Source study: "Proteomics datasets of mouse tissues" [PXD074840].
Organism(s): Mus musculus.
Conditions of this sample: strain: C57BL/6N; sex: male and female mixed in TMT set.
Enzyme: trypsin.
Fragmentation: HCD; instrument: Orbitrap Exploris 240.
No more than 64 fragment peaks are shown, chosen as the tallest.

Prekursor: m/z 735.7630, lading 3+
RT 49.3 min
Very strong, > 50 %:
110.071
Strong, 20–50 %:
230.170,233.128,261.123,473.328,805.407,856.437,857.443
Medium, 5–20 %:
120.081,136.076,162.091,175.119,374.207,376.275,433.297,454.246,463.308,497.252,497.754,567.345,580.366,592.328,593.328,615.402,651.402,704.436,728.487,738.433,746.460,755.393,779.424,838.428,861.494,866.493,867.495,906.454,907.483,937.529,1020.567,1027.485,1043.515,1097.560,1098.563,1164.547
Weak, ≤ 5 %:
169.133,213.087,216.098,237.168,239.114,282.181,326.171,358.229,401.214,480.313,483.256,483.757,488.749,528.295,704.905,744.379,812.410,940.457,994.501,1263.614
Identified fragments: 376.275: y1, 463.308: y2, 746.460: y5, 861.494: y6, 615.402: b4, 728.487: b5, 230.170: whole tag
Candidates:
1. K(tmt)GSLLIDSSTIDPSVSK(tmt) - moderate, 75%
2. (tmt)-KGSLLIDSSTIDPSVSK(tmt) - very low, 10%
Same sequence; the site is what is uncertain.
Taxon: Mus musculus | Neutral mass: 2204.267 Da